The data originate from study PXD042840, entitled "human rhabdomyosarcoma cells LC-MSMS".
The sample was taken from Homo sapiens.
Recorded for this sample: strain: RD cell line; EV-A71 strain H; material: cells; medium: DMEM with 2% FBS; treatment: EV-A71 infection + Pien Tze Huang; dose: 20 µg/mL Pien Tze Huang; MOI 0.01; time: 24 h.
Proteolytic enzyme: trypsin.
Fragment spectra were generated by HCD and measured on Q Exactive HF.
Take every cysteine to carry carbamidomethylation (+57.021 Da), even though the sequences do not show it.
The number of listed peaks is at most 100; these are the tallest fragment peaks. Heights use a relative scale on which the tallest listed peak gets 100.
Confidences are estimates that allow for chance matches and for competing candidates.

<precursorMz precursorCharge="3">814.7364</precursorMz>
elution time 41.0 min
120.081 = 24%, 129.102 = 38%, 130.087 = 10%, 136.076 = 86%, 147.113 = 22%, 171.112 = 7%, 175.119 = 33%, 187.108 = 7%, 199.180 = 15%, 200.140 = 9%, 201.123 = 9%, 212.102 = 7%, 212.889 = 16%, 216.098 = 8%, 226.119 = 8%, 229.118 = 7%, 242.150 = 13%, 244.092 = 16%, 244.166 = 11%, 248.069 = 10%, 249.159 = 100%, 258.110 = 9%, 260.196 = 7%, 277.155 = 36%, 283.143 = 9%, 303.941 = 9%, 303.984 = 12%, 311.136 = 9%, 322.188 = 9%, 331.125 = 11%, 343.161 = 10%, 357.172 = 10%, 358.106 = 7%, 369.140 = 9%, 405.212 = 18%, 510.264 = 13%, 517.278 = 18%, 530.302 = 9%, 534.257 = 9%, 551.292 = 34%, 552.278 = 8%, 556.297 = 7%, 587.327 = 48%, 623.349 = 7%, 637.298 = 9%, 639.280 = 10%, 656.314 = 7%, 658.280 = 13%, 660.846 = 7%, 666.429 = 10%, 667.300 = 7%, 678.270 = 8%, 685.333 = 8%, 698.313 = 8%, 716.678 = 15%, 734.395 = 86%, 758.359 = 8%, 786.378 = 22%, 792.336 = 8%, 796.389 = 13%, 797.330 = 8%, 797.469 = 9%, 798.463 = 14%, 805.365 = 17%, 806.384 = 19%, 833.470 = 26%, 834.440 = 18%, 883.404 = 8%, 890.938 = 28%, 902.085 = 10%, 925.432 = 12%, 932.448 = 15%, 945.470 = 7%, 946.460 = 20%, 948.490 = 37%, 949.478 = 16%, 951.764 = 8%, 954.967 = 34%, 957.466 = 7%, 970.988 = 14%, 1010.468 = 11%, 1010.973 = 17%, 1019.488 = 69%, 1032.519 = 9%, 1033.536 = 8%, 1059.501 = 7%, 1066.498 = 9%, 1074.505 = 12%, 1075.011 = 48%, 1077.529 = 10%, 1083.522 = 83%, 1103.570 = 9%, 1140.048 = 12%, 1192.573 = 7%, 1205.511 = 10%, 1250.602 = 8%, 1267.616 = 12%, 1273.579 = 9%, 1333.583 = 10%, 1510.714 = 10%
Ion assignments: 175.119 (y1), 530.302 (y4), 587.327 (y5), 734.395 (y6), 833.470 (y7), 948.490 (y8), 1250.602 (y11), 1510.714 (y13), 890.938 (y15²⁺), 954.967 (y16²⁺), 1019.488 (y17²⁺), 1083.522 (y18²⁺), 1140.048 (y19²⁺), 277.155 (b2), 405.212 (b3), 534.257 (b4), 932.448 (b7), 1192.573 (b9), 805.365 (b13²⁺), 1059.501 (y9-NH3), 946.460 (y16-NH3²⁺), 1010.468 (y17-H2O²⁺), 1010.973 (y17-NH3²⁺), 1074.505 (y18-H2O²⁺), 1075.011 (y18-NH3²⁺), 758.359 (b6-H2O), 249.159 (a2), 216.098 (int(SQ)), 242.150 (int(LQ)), 244.092 (int(QD)), 258.110 (int(QE)), 331.125 (int(SQD)), 343.161 (int(QDV)), 678.270 (int(PYSSQD)), 120.081 (immonium F), 136.076 (immonium Y)
Assignment: YLQEQNRPYSSQDVFGNLQR
How sure: confident
Alternatives: none close
Monoisotopic mass: 2441.1724 Da
Mass error: +6.1 ppm
Intensity explained: 58%
Bonds covered: 13 of 19
Protein: Homologous-pairing protein 2 homolog (PSMC3IP, Q9P2W1)
Protein positions: 19-38
Species: Homo sapiens
Observed mass: 2441.187 Da
Residues the ladder does not order: N6-R7, P8-Y9, S10-Q12, N17-Q19